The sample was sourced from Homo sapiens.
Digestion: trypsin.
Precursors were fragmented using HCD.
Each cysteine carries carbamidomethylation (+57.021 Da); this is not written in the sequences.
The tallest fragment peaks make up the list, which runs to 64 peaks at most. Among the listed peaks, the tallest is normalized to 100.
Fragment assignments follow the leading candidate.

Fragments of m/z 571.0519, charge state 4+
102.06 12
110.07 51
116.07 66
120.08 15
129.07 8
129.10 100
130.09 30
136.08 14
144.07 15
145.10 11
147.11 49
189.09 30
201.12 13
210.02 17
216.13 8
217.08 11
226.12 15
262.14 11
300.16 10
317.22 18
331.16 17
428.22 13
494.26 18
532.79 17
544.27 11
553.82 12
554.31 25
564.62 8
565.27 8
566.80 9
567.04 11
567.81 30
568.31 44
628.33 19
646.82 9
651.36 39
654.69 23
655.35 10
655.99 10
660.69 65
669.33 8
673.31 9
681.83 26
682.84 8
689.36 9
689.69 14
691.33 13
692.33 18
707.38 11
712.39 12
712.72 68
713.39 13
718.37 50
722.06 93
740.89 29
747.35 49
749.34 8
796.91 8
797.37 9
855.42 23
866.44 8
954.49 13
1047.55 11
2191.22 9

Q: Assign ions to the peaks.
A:
* 147.11 = y1
* 317.22 = y3
* 718.37 = y7
* 855.42 = y8
* 428.22 = y8²⁺
* 954.49 = y9
* 628.33 = y12²⁺
* 740.89 = y14²⁺
* 494.26 = y14³⁺
* 689.36 = y20³⁺
* 216.13 = b2
* 331.16 = b3
* 544.27 = b6
* 300.16 = b9³⁺
* 129.10 = y1-H2O
* 130.09 = y1-NH3
* 796.91 = y15-NH3²⁺
* 655.35 = b7-NH3
* 866.44 = b17-NH3²⁺
* 566.80 = precursor-NH3⁴⁺
* 102.06 = immonium E
* 110.07 = immonium H
* 567.04 = precursor-NH3⁴⁺ M+1
* 689.69 = y20³⁺ M+1

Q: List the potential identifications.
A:
1. KSDGGVKEPQTTVVHNATDGIK - 0.98

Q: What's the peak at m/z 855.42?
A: For m/z 855.42, the assignment is y8: the last 8 residues (HNATDGIK), charge 1+.